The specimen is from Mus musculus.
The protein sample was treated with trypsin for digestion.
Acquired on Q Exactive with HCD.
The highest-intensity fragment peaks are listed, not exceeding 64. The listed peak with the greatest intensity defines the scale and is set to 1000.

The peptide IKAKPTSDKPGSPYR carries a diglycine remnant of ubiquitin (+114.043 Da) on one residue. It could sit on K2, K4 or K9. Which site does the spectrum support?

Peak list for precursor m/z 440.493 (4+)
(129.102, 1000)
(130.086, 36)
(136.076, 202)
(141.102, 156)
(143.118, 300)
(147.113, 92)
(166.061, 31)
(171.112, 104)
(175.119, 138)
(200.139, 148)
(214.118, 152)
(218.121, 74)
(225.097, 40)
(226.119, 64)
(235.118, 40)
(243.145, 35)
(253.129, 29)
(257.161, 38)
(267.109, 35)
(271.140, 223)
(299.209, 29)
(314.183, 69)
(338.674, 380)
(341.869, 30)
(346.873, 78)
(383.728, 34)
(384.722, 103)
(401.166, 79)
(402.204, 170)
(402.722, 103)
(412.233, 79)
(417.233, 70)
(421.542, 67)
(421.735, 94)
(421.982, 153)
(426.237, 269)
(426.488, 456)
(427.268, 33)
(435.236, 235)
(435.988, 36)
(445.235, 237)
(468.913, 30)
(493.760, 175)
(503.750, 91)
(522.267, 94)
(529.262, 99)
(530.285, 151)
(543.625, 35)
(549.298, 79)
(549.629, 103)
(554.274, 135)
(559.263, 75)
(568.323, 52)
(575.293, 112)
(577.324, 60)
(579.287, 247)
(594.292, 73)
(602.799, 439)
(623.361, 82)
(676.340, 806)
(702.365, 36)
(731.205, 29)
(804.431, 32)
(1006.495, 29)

The modification must be on K2, not on K4, to fit b3 at 427.268 and y13++ at 702.365. Modification at K2 explains y11+++ at 402.204, y10++ at 554.274 and y11++ at 602.799; modification at K9 does not. K2 bears the modification, and the peptide is IK(+114.04)AKPTSDKPGSPYR.

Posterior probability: 95%
Peaks accounted for: y1 +R = 175.119; y3 +PY = 435.236; y3++ = 218.121; y4 +S = 522.267; y5 +G = 579.287; y6 +P = 676.340; y6++ = 338.674; y7 +K = 804.431; y7++ = 402.722; y9 +SD = 1006.495; y9++ = 503.750; y10++ +T = 554.274; y11++ +P = 602.799; y11+++ = 402.204; y13++ +AK = 702.365; y14+++ +K(+114.04) = 549.298; b3 +IK(+114.04)A = 427.268; y11-NH3++ = 594.292; b7-NH3++ = 412.233; prec-H2O++++ = 435.988; internal PTSD = 401.166; internal PTSDK = 529.262; imm Y = 136.076; y14+++ 13C = 549.629